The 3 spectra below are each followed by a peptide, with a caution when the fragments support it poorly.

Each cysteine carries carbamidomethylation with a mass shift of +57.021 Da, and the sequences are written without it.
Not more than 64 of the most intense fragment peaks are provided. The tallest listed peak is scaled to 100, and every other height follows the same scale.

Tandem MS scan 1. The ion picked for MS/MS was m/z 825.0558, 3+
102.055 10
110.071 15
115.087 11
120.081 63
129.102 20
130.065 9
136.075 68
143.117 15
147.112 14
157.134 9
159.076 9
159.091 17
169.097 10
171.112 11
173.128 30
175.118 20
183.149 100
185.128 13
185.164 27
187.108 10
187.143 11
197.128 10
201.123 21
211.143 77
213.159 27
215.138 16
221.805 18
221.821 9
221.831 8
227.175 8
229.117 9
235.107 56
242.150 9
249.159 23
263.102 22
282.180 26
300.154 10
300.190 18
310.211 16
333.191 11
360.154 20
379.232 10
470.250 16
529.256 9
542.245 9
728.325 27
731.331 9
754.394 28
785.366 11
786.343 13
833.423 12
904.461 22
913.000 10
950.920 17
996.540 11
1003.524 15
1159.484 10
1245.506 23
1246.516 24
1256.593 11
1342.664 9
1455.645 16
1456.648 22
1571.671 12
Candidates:
  DFPIVSIEDPLSEDEWEHWK selected as M+2	highly likely
Formula: C114H159N25O37
Backbone bonds with an ion: 8 of 19
Fragment assignments: 102.055 (imm E), 110.071 (imm H), 120.081 (imm F), 129.102 (y1-H2O), 147.112 (y1), 159.091 (imm W), 235.107 (a2), 263.102 (b2), 282.180 (int IVS-H2O), 300.190 (int IVS), 310.211 (int PIV), 333.191 (y2), 360.154 (b3), 470.250 (y3), 542.245 (int PLSED), 728.325 (y11^2), 785.366 (y5), 1245.506 (y9), 1246.516 (y9+i), 1455.645 (y11), 1456.648 (y11+i)

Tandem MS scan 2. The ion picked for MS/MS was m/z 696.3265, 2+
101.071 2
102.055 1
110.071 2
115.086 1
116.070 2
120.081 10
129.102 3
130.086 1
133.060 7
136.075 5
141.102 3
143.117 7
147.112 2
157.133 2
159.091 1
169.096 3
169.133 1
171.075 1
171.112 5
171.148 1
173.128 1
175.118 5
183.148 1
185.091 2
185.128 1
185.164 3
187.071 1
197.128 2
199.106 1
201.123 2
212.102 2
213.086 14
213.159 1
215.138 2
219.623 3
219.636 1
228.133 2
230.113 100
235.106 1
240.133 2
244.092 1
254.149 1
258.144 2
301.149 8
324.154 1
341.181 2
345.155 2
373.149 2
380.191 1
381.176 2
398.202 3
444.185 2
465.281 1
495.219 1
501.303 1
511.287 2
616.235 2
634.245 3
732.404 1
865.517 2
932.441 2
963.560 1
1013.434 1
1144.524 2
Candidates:
  GLSTGLGDEGGFAPN	highly likely
Formula: C59H90N16O23
Backbone bonds with an ion: 5 of 14
Fragment assignments: 102.055 (imm E), 120.081 (imm F), 133.060 (y1), 141.102 (int AP-CO), 143.117 (a2), 169.096 (int AP), 171.112 (b2), 173.128 (int LS-CO), 187.071 (int EG), 201.123 (int LS), 212.102 (y2-H2O), 213.086 (y2-NH3), 228.133 (int GLG), 230.113 (y2), 240.133 (b3-H2O), 244.092 (int EGG), 258.144 (b3), 301.149 (y3), 341.181 (b4-H2O), 398.202 (b5-H2O), 511.287 (b6-H2O), 1144.524 (b13-H2O)

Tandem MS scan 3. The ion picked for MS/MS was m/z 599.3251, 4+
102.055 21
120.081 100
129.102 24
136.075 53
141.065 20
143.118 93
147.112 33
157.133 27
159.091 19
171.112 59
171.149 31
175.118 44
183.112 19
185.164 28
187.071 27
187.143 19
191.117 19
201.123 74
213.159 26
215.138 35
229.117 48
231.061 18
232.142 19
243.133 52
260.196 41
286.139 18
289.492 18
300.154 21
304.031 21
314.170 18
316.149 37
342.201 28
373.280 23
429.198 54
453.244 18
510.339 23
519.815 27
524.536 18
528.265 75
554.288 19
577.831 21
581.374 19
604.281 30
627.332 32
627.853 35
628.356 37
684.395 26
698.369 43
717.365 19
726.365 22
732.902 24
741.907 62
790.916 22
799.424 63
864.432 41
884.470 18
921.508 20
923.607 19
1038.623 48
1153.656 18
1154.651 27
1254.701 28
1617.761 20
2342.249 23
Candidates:
  ADLEVVAVN[Deamidated]DLTDN[Deamidated]KTLAHLLK	about even
  ADIEVVAVN[Deamidated]DLTDN[Deamidated]KTLAHLLK	about even
Fragment assignments for the first candidate: 102.055 (imm E), 129.102 (y1-H2O), 147.112 (y1), 187.071 (b2), 187.143 (y3^2), 260.196 (y2), 286.139 (int AVN[Deamidated]), 300.154 (b3), 342.201 (int LEV), 373.280 (y3), 429.198 (b4), 510.339 (y4), 519.815 (y9^2), 524.536 (y19^4), 528.265 (b5), 581.374 (y5), 627.332 (b6), 627.853 (y11^2), 628.356 (y11^2+i), 684.395 (y12^2), 698.369 (b7), 732.902 (y13-H2O^2), 741.907 (y13^2), 790.916 (y14-NH3^2), 799.424 (y14^2), 884.470 (y16^2), 923.607 (y8), 1038.623 (y9), 1153.656 (y10), 1254.701 (y11)

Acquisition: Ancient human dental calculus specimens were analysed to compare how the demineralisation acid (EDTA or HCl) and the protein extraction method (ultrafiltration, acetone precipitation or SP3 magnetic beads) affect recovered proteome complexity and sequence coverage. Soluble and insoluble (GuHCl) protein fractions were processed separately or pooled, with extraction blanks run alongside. The sample: organism: Homo sapiens; material: ancient dental calculus; protein fraction: insoluble (GuHCl). The proteins had been digested by trypsin.